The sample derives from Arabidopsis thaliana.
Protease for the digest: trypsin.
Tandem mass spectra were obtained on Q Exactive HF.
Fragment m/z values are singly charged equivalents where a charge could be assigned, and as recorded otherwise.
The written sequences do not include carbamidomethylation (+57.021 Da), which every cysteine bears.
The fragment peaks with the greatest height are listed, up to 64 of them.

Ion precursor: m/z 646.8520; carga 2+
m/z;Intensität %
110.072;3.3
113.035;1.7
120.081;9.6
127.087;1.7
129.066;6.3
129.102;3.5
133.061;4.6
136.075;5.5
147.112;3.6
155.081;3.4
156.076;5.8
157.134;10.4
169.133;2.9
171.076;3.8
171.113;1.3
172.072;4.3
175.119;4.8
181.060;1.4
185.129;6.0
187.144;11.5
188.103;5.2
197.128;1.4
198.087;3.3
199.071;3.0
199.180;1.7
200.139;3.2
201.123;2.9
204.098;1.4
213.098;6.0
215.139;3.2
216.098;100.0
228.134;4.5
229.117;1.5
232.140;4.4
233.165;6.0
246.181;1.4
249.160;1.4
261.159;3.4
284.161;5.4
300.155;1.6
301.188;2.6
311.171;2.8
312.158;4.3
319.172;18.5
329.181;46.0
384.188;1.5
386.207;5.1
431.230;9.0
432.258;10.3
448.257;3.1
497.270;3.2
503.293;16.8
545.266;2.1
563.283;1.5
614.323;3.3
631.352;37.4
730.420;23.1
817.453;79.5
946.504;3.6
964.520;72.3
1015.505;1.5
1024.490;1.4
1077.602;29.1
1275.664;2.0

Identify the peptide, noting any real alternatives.
  TNLFSVQAISGR 0.99

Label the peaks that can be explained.
- b2, 216.10
- y8, 817.45
- y9, 964.52
- b3, 329.18
- y6, 631.35
- y10, 1077.60
- y7, 730.42
- y3, 319.17
- y5, 503.29
- internal AI-CO, 157.13
- y4, 432.26
- immonium F, 120.08
- internal AI, 185.13
- internal LF-CO, 233.17
- a2, 188.10
- y1, 175.12
- internal NL, 228.13
- y2, 232.14
- b3-NH3, 312.16
- y9-H2O, 946.50
- internal LF, 261.16
- y6-NH3, 614.32
- b2-H2O, 198.09
- internal NL-CO, 200.14
- b2-NH3, 199.07
- internal IS, 201.12
- b3-H2O, 311.17
- a3, 301.19
- b5, 563.28